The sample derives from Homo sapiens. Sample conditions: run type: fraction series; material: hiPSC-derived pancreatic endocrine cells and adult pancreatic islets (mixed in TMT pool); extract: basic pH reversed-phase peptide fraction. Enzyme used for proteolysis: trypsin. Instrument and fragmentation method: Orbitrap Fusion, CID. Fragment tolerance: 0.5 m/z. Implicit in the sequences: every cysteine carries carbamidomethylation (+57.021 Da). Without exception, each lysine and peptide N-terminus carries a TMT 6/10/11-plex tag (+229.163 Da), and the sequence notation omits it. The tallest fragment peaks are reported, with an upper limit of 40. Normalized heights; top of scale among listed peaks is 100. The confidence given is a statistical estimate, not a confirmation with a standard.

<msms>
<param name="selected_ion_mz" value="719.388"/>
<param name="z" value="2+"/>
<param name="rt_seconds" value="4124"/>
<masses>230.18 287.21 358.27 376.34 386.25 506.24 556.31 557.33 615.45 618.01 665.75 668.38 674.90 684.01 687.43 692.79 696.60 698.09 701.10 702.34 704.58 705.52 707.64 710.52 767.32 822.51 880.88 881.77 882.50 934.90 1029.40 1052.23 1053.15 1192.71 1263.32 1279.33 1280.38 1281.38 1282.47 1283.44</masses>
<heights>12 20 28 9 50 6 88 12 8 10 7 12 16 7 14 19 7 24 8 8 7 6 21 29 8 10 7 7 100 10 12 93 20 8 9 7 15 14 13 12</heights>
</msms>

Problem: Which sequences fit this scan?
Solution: GVPGQVDFYAR, 99%

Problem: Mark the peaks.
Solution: 287.21 is b1, 358.27 is a2, 386.25 is b2, 556.31 is y4, 557.33 is y4 iso1, 668.38 is b5, 710.52 is precursor-H2O²⁺, 767.32 is b6, 882.50 is b7, 1029.40 is b8, 1192.71 is b9